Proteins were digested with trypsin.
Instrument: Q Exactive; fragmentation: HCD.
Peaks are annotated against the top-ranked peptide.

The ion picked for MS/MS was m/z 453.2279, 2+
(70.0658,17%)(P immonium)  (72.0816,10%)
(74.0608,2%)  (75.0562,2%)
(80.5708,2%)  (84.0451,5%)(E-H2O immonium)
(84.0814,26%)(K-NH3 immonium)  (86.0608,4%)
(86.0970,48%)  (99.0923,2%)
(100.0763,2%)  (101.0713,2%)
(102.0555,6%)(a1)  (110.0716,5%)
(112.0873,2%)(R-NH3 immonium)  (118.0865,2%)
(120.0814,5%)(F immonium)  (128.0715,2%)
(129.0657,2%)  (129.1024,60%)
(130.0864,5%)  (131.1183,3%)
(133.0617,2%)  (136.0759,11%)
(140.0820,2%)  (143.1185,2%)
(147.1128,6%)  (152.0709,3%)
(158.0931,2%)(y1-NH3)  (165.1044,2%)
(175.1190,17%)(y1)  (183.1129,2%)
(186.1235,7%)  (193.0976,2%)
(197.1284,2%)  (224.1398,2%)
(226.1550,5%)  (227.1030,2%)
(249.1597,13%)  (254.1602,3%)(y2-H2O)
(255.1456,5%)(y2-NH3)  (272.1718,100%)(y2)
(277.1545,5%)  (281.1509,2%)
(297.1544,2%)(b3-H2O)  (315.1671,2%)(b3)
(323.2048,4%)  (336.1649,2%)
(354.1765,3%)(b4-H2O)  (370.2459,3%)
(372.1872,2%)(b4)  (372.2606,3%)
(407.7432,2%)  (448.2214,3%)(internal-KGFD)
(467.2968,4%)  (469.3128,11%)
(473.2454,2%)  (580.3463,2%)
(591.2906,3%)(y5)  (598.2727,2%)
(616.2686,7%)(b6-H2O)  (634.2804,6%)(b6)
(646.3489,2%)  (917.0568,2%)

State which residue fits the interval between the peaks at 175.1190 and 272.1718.
Gap 97.0528: proline (P), residue mass 97.0528.

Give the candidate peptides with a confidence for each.
EGKGFDPR (strong, 95%)

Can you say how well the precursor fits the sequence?
The deviation from the calculated m/z of 453.2274 is +1.1 ppm.

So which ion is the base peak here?
m/z: 272.1718 | Ion: y2 | Description: the last 2 residues (PR), charge 1+